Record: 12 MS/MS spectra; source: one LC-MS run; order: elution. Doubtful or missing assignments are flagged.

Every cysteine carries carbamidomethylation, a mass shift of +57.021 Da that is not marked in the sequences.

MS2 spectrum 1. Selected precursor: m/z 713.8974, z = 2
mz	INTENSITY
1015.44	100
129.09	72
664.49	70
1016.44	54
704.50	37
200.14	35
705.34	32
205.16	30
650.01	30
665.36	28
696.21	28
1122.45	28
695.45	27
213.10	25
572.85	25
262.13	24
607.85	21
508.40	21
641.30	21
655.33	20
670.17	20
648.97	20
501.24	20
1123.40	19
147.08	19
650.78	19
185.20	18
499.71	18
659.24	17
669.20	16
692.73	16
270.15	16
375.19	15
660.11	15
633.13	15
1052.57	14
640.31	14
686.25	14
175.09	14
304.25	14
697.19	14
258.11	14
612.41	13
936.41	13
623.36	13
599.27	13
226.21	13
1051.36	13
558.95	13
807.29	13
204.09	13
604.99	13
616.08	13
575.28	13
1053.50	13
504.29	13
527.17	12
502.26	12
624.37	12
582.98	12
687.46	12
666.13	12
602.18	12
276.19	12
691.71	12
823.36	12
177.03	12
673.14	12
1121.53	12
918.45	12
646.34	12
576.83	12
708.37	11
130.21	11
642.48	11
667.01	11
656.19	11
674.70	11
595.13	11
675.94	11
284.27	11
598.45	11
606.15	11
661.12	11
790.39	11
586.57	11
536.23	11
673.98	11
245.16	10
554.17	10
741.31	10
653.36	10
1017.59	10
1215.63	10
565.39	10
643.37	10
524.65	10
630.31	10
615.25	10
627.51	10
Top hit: VLAKPQNTAEVQ[Deamidated]K (very high, 99%)
Neutral mass: 1425.780 Da
Marked peaks: 1015.44 y9, 129.09 y1-H2O, 664.49 y12²⁺, 1016.44 y9 13C, 704.50 precursor-H2O²⁺, 213.10 b2, 508.40 y9²⁺, 147.08 y1, 185.20 a2, 375.19 y3, 1052.57 b10, 258.11 y2-H2O, 575.28 y5, 504.29 y4, 276.19 y2, 918.45 y8, 284.27 b3, 790.39 y7

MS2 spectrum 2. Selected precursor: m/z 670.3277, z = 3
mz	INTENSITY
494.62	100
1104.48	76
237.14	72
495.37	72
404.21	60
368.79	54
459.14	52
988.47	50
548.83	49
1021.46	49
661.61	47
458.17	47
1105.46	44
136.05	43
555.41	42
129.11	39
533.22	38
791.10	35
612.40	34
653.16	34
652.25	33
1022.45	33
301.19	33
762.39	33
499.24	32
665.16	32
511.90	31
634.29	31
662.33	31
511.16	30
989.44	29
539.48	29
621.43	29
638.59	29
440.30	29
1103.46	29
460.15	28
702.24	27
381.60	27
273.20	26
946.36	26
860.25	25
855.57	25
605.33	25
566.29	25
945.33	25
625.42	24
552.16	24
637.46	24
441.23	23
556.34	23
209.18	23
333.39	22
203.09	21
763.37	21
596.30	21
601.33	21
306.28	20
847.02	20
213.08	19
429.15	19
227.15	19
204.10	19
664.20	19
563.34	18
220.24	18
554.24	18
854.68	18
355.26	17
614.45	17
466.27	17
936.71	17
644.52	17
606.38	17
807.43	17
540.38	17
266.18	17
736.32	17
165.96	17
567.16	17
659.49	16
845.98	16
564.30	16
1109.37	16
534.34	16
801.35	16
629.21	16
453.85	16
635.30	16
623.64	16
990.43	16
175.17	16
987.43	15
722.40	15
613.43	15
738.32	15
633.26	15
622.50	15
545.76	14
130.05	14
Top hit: HYQHVAAVDPEKAQQ[Deamidated]MR (moderate, 65%) / HYQHVAAVDPEKAQ[Deamidated]QMR (very low, 30%)
Positional isomers that this scan does not fully resolve.
Neutral mass: 2007.961 Da
Marked peaks, taking the likeliest candidate: 494.62 y8²⁺, 404.21 b7²⁺, 368.79 b6²⁺ or y9³⁺, 988.47 y8, 1021.46 b9, 136.05 Y immonium, 791.10 y14²⁺, 612.40 b16³⁺, 1022.45 b9 13C, 301.19 b2, 762.39 y6, 665.16 b5, 634.29 y5, 511.16 b9²⁺, 989.44 y8 13C, 1103.46 y9, 566.29 b4, 552.16 y9²⁺, 637.46 y11²⁺, 333.39 b5²⁺, 763.37 y6 13C, 306.28 y2, 429.15 b3, 563.34 y4, 936.71 y16²⁺, 807.43 b7, 736.32 b6, 453.85 b8²⁺, 635.30 y5 13C, 175.17 y1, 722.40 y13²⁺

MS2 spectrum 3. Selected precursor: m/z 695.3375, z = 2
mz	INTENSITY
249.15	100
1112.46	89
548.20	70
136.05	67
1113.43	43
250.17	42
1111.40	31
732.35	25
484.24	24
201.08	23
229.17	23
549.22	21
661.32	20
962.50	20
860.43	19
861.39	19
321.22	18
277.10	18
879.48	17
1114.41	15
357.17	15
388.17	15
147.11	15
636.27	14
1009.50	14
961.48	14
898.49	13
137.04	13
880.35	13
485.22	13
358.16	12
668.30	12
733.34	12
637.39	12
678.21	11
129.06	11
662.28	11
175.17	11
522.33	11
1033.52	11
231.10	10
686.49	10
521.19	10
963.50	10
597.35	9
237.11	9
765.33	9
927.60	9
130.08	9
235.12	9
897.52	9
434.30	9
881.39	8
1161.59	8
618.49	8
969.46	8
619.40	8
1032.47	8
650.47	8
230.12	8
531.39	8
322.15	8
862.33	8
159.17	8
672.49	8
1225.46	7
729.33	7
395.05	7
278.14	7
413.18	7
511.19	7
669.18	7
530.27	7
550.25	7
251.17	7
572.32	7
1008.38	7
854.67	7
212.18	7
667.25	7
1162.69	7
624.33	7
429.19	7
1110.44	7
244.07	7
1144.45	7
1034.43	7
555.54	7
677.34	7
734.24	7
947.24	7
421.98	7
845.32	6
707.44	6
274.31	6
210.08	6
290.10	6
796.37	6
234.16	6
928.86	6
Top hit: VEQ[Deamidated]ATQAIPM[Oxidation]ER (moderate, 65%) / VEQATQ[Deamidated]AIPM[Oxidation]ER (very low, 25%) / VEQ[Deamidated]ATQAIP[Oxidation]MER (very low, 5%)
Positional isomers that this scan does not fully resolve.
Neutral mass: 1388.660 Da
Marked peaks, taking the likeliest candidate: 548.20 y4, 732.35 y6, 201.08 a2, 229.17 b2, 549.22 y4 13C, 661.32 y5, 860.43 y7, 961.48 y8, 358.16 b3, 733.34 y6 13C, 662.28 y5 13C, 175.17 y1, 686.49 precursor-H2O²⁺, 1161.59 y10, 1032.47 y9, 729.33 b7, 1162.69 y10 13C, 429.19 b4, 1144.45 y10-NH3

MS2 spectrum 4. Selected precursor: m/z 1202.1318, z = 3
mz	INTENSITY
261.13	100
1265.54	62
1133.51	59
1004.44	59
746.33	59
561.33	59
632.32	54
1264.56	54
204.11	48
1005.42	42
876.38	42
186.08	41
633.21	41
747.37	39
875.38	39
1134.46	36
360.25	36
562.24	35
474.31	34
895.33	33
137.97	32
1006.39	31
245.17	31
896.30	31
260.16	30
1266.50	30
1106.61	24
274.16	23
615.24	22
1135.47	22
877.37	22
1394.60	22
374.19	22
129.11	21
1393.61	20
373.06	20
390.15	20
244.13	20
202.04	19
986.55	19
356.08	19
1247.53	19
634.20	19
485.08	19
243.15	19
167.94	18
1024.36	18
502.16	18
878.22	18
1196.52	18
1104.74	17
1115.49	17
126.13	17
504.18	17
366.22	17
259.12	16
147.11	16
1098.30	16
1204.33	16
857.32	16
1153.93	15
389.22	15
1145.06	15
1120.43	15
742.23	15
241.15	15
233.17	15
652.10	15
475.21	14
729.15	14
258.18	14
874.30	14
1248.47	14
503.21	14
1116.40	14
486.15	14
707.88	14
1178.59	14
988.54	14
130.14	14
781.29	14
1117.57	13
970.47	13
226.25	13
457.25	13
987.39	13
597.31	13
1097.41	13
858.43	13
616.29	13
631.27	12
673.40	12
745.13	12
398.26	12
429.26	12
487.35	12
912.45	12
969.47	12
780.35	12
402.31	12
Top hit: MQEDEFDQ[Deamidated]GN[Deamidated]QEQEDNSNAEMEEENASNVNK (very low, 20%) / MQEDEFDQGNQEQEDNSN[Deamidated]AEMEEENASNVNK with an M+1 precursor (very low, 10%) / MQEDEFDQ[Deamidated]GNQEQ[Deamidated]EDNSNAEMEEENASNVNK (very low, 10%) / MQEDEFDQ[Deamidated]GNQEQEDN[Deamidated]SNAEMEEENASNVNK (very low, 5%) / something unlisted (low, 55%)
Neutral mass: 3603.374 Da
Marked peaks, taking the likeliest candidate: 261.13 y2, 1133.51 y10, 1004.44 y9, 746.33 y7, 561.33 y5, 632.32 y6, 1264.56 y11, 1005.42 y9 13C, 875.38 y8, 1134.46 y10 13C, 360.25 y3, 474.31 y4, 895.33 b7, 260.16 b2, 1106.61 b19²⁺, 615.24 b5-H2O or y6-NH3, 1394.60 y12 13C, 129.11 y1-H2O, 1393.61 y12, 244.13 y2-NH3, 1247.53 y11-NH3, 243.15 y2-H2O or b2-NH3, 1024.36 b8, 1115.49 y10-H2O, 504.18 b4, 147.11 y1, 389.22 b3, 475.21 y4 13C, 1248.47 y11-NH3 13C, 1116.40 y10-H2O 13C, 970.47 b16²⁺, 457.25 y4-NH3, 1097.41 b19-H2O²⁺, 780.35 b6

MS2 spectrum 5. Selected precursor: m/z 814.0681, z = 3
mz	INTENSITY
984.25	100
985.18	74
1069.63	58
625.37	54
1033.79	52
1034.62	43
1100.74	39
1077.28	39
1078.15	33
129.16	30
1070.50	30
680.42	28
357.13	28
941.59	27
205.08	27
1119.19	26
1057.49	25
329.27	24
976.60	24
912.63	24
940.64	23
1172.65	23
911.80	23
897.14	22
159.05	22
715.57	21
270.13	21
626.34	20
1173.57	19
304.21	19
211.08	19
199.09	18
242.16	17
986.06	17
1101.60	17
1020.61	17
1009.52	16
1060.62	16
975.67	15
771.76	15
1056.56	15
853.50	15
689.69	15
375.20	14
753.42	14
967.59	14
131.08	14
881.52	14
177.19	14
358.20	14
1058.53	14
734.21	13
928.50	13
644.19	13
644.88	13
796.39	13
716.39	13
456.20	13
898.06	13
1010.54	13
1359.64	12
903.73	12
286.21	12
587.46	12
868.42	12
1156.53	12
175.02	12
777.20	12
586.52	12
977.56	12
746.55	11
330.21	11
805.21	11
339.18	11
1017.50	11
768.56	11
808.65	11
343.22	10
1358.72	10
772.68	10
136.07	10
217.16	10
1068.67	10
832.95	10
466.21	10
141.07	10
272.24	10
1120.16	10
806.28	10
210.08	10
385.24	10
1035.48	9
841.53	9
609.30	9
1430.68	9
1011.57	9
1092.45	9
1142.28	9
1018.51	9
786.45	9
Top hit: ASQ[Deamidated]SVSSSYLAWYQQKPGQAPR (high, 95%)
Neutral mass: 2439.182 Da
Marked peaks: 984.25 y17²⁺, 625.37 y6, 1033.79 y18²⁺, 1077.28 y19²⁺, 357.13 b4-H2O, 940.64 y16²⁺, 1172.65 y10, 897.14 y15²⁺, 715.57 y12²⁺, 270.13 b3-H2O, 626.34 y6 13C, 1173.57 y10 13C, 1009.52 y9, 853.50 y14²⁺, 375.20 b4, 753.42 y7, 131.08 a2, 881.52 y8, 456.20 b5-H2O, 1010.54 y9 13C, 175.02 y1, 343.22 y3, 1358.72 y11, 136.07 Y immonium, 141.07 b2-H2O, 272.24 y2

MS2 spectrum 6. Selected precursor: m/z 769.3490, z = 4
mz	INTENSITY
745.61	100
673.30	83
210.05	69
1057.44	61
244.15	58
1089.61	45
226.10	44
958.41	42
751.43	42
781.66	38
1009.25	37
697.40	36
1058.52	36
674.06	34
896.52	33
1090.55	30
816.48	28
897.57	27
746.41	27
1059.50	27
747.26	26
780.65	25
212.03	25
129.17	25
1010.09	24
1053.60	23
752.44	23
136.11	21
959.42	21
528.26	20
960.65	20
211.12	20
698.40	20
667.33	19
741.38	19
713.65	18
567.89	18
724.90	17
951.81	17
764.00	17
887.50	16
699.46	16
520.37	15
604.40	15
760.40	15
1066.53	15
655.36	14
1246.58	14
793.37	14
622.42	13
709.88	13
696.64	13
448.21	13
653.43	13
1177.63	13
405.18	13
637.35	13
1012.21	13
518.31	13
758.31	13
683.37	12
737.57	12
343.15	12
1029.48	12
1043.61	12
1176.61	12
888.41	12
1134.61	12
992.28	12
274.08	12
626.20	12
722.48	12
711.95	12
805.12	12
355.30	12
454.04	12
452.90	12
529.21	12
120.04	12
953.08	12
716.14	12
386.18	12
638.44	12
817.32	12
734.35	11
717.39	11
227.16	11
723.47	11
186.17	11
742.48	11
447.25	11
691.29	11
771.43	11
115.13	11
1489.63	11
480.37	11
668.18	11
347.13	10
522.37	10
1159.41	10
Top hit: KLYDYCDVPQCAAPSFDCGKPQ[Deamidated]VEPK with an M+1 precursor (high, 90%)
Neutral mass: 3073.367 Da (M+1 peak)
Marked peaks: 745.61 y13²⁺, 673.30 y18³⁺, 1057.44 b8, 244.15 y2, 226.10 y2-H2O, 958.41 b7 or b16²⁺, 1009.25 y18²⁺, 896.52 y16²⁺, 816.48 y15²⁺, 129.17 y1-H2O, 136.11 Y immonium, 520.37 b4, 653.43 y11²⁺, 405.18 b3, 683.37 b5, 1043.61 y9, 120.04 F immonium, 1489.63 y13, 522.37 y9²⁺

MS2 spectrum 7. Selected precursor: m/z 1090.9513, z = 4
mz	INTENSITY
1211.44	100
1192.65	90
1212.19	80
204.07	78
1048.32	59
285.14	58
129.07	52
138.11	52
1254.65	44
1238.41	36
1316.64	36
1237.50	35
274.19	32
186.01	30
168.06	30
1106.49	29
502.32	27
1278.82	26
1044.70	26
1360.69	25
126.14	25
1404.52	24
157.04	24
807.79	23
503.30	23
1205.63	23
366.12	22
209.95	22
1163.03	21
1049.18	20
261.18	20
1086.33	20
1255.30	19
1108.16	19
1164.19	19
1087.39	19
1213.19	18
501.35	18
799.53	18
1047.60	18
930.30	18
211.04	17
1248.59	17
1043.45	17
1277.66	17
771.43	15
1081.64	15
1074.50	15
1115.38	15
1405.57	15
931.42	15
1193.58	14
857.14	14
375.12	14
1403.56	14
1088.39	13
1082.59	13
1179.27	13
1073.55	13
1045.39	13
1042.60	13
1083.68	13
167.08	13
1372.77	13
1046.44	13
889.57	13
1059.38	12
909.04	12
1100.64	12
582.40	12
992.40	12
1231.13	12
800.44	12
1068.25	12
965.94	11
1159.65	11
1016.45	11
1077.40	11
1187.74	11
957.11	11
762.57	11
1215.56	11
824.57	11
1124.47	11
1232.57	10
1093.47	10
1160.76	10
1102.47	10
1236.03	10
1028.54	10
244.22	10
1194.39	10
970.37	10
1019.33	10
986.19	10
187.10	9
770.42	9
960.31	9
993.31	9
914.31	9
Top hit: GVQMDAEGPCGERPCEN[Deamidated]GGICFLLDGHPTCDCSTTGYGGK (low, 40%) / GVQMDAEGPCGERPCENGGICFLLDGHPTCDCSTTGYGGK with an M+1 precursor (very low, 5%) / something unlisted (low, 55%)
The 1 Da shift has two readings: isotope or deamidation.
Neutral mass: 4359.776 Da
Marked peaks, taking the likeliest candidate: 204.07 y2, 285.14 b3, 129.07 a2 or y1-H2O, 1237.50 y23²⁺, 186.01 y2-H2O, 157.04 b2, 261.18 y3, 930.30 y9, 1403.56 y13, 1045.39 y10 or b10, 582.40 y6, 1102.47 b11, 770.42 y8

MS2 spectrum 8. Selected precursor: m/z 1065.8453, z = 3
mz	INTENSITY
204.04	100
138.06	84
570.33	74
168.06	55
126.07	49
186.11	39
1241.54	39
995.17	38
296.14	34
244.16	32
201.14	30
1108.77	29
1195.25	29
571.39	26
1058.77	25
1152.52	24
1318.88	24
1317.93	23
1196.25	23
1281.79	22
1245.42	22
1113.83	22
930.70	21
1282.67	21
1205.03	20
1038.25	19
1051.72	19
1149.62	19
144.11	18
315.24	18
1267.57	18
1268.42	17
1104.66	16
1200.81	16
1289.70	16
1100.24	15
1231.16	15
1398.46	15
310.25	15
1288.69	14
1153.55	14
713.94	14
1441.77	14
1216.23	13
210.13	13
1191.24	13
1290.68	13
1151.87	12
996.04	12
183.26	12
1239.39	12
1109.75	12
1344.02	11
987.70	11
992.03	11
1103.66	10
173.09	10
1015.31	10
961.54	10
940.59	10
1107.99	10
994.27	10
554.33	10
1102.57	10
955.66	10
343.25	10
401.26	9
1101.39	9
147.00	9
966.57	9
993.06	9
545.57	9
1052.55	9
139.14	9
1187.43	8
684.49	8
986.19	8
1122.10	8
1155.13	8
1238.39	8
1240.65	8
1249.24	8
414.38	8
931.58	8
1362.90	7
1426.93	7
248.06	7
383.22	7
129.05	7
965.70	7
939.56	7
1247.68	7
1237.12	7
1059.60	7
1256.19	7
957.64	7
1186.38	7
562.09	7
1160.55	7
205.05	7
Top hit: VTISCTGSSSNIGAGYDVHWYQ[Deamidated]QLPGTAPK (low, 50%) / VTISCTGSSSNIGAGYDVHWYQQ[Deamidated]LPGTAPK (very low, 30%) / something unlisted (very low, 20%)
Positional isomers that this scan does not fully resolve.
Neutral mass: 3194.514 Da
Marked peaks, taking the likeliest candidate: 570.33 y6, 995.17 y18²⁺, 296.14 b3-H2O, 244.16 y2, 201.14 b2, 1108.77 y20²⁺, 571.39 y6 13C, 1152.52 y21²⁺, 1051.72 y19²⁺, 315.24 y3, 1267.57 y24²⁺, 1289.70 y11, 1398.46 y26²⁺, 713.94 y12²⁺, 1290.68 y11 13C, 1239.39 y23²⁺, 1103.66 y10, 173.09 a2, 940.59 y9, 401.26 b4, 147.00 y1, 966.57 y17²⁺, 986.19 y18-H2O²⁺, 1426.93 y12, 383.22 b4-H2O, 129.05 y1-H2O, 1247.68 b13-NH3, 957.64 y17-H2O²⁺

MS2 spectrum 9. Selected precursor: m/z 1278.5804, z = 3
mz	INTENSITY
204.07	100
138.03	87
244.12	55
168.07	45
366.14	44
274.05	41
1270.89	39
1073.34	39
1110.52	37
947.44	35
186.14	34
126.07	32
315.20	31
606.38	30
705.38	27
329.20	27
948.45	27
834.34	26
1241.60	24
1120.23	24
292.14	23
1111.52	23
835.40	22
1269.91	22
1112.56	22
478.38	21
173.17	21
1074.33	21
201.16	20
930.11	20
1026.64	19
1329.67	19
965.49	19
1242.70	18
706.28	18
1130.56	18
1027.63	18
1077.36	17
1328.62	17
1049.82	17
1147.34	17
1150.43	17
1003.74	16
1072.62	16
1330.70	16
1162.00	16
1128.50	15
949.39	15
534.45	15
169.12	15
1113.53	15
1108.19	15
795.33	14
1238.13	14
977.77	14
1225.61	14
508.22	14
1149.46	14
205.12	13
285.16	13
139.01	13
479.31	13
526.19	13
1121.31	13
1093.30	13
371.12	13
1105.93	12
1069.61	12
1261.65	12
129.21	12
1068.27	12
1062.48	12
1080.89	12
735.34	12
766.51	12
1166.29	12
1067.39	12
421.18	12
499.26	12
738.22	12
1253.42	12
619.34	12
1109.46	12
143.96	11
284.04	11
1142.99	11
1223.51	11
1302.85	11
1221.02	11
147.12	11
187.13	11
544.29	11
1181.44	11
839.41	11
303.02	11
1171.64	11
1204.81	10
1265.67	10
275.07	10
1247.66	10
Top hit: SIQYTDAGEYICTASN[Deamidated]TIGQDSQSMYLEVQYAPK with an M+1 precursor (moderate, 75%) / SIQYTDAGEYICTASNTIGQDSQ[Deamidated]SMYLEVQYAPK with an M+1 precursor (very low, 15%)
Neutral mass: 3832.719 Da (M+1 peak)
Marked peaks, taking the likeliest candidate: 244.12 y2, 1110.52 y9, 947.44 y8, 315.20 y3, 606.38 y5, 705.38 y6, 329.20 b3, 948.45 y8 13C, 834.34 y7, 1241.60 y10, 1111.52 y9 13C, 478.38 y4, 201.16 b2, 965.49 b9, 1242.70 y10 13C, 1130.56 y20²⁺, 1328.62 y11, 1128.50 b10, 1166.29 y21²⁺, 1223.51 b11-H2O or y10-H2O, 147.12 y1

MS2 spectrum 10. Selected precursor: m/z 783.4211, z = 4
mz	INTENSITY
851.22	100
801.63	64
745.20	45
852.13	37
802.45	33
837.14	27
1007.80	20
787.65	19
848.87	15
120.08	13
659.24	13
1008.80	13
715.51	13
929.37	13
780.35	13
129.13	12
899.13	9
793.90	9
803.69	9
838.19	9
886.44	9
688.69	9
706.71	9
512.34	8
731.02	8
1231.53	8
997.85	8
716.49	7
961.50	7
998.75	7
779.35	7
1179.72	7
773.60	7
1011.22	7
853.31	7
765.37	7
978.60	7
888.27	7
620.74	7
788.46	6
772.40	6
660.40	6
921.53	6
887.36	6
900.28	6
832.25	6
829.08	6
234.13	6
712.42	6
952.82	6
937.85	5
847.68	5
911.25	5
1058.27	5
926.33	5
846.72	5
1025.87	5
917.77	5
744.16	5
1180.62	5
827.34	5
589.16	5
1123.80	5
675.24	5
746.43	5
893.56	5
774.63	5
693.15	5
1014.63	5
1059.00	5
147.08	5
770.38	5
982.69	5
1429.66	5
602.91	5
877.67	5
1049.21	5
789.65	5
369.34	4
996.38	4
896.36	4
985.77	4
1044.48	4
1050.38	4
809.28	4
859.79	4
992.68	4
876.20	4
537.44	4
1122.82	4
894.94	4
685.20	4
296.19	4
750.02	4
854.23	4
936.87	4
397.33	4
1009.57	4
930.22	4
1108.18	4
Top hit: TIVRFNRPFLMIIVPTDTQ[Deamidated]NIFFMSK with an M+1 precursor (low, 55%) / TIVRFNRPFLMIIVPTDTQN[Deamidated]IFFMSK with an M+1 precursor (very low, 35%)
Neutral mass: 3129.655 Da (M+1 peak)
Marked peaks, taking the likeliest candidate: 851.22 b14²⁺, 801.63 b13²⁺, 745.20 b12²⁺, 1007.80 b17²⁺, 120.08 F immonium, 659.24 y5, 715.51 y12²⁺, 129.13 y1-H2O, 886.44 y7, 688.69 b11²⁺, 512.34 y4, 1231.53 y10, 1179.72 b20²⁺, 772.40 y6, 660.40 y5 13C, 234.13 y2, 1058.27 b18²⁺, 147.08 y1, 1429.66 y12, 296.19 b3-H2O

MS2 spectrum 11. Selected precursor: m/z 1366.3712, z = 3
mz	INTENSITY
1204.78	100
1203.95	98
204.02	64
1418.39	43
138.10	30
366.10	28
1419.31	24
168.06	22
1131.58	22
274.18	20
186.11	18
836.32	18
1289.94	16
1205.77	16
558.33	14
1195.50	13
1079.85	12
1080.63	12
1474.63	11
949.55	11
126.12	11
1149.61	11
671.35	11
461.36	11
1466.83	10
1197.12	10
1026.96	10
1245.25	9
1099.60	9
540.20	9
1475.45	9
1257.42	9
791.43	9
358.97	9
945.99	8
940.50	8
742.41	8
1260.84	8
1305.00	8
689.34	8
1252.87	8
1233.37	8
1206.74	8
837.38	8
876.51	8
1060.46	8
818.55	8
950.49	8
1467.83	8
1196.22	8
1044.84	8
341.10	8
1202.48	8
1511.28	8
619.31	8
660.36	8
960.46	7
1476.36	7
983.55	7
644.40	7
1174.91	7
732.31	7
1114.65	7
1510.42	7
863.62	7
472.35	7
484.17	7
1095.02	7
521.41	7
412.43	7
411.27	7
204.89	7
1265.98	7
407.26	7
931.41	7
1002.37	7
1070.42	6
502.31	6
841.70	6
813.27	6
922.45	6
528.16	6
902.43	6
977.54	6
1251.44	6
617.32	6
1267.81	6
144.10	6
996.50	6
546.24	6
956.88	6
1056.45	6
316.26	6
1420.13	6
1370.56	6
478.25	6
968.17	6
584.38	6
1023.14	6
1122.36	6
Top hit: GTEAAGAMFLEAIPMSIPPEVKFN[Deamidated]KPFVFLMIEQNTK (very low, 35%) / something unlisted (moderate, 65%)
Neutral mass: 4096.092 Da
Marked peaks: 1418.39 y24²⁺, 1131.58 b12-H2O, 836.32 b9, 558.33 b7, 949.55 b10, 1149.61 b12, 671.35 b8-H2O, 1466.83 y12, 945.99 y24³⁺, 1260.84 y21²⁺, 689.34 b8, 837.38 b9 13C, 1060.46 b11-H2O, 950.49 b10 13C, 1467.83 y12 13C, 619.31 y5, 1510.42 y26²⁺, 863.62 y7, 472.35 y4-H2O, 931.41 b10-H2O

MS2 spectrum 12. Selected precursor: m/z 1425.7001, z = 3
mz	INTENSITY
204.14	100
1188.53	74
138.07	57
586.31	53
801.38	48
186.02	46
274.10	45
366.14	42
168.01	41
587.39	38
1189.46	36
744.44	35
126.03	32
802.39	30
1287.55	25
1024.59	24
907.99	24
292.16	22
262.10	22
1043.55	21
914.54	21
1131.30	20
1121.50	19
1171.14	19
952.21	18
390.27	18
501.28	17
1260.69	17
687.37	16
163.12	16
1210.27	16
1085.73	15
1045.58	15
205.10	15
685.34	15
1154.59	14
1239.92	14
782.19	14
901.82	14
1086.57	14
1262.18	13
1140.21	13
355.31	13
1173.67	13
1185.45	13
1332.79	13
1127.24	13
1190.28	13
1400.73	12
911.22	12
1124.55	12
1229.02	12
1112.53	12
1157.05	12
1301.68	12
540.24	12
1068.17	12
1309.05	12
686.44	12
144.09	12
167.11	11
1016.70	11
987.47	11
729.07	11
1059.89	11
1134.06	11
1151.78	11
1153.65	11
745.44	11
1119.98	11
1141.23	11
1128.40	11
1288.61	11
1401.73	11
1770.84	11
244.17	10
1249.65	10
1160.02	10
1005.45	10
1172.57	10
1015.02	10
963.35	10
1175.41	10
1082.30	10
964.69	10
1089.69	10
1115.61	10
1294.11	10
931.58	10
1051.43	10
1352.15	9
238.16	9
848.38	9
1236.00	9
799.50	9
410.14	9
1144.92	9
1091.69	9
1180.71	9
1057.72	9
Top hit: QGQIIYNWQGAQSTQDEVAASAILTAQ[Deamidated]LDEELGGTPVQSR with an M+1 precursor (low, 40%) / QGQIIYNWQGAQ[Deamidated]STQDEVAASAILTAQLDEELGGTPVQSR with an M+1 precursor (very low, 20%) / QGQIIYNWQ[Deamidated]GAQSTQDEVAASAILTAQ[Deamidated]LDEELGGTPVQSR (very low, 15%) / something unlisted (very low, 25%)
Neutral mass: 4274.078 Da (M+1 peak)
Marked peaks, taking the likeliest candidate: 1188.53 b10, 586.31 y5, 801.38 y8, 186.02 b2, 168.01 b2-H2O, 1189.46 b10 13C, 744.44 y7, 802.39 y8 13C, 1287.55 y12, 907.99 y17²⁺, 262.10 y2, 1043.55 y10, 914.54 y9, 390.27 y3, 687.37 y6, 685.34 b6-H2O, 1400.73 y13 or y27²⁺, 540.24 b5, 745.44 y7 13C, 1288.61 y12 13C, 1172.57 y11, 964.69 y18²⁺, 410.14 b4-NH3

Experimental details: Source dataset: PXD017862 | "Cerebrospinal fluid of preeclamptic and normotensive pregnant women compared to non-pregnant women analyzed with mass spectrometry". The sample was prepared from Homo sapiens. The study asks whether pregnancy-related proteins in cerebrospinal fluid are associated with preeclampsia. CSF collected at spinal anesthesia from preeclamptic women, normotensive pregnant women and non-pregnant women was compared by label-free proteomics. Conditions of this sample: material: cerebrospinal fluid; clinical group: non-pregnant. Peptides were generated by digestion with trypsin. The measurements used Orbitrap Fusion Lumos as the mass spectrometer and HCD for fragmentation. Fragment masses are of low resolution, good to about 0.5 m/z.